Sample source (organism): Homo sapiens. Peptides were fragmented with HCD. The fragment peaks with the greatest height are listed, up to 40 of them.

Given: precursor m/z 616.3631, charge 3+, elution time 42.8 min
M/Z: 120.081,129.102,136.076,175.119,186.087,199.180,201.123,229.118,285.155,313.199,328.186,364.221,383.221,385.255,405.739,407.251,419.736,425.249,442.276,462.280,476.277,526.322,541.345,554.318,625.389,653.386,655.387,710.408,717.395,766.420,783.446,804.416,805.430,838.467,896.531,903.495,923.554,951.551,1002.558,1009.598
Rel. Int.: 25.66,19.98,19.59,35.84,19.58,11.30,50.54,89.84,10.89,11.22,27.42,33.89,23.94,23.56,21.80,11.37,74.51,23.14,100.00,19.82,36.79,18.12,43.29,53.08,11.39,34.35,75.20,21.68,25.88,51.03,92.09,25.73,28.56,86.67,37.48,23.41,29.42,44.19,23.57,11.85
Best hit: RHLFVGQLIQNVGPIR (confident, 99%)
Formula: C84H139N27O20
Share of listed intensity explained: 67%
Cleavages seen: 12 of 15
Measured neutral mass: 1846.067 Da
What each peak is:
120.081	imm. F
175.119	y1
186.087	internal-GQ
285.155	internal-VGQ
385.255	y3
407.251	b3
419.736	b7²⁺
425.249	y4-NH3
442.276	y4
476.277	b8²⁺
526.322	a4
541.345	y5
554.318	b4
625.389	a5
653.386	b5
655.387	y6
710.408	b6
766.420	y7-NH3
783.446	y7
838.467	b7
896.531	y8
923.554	a8
951.551	b8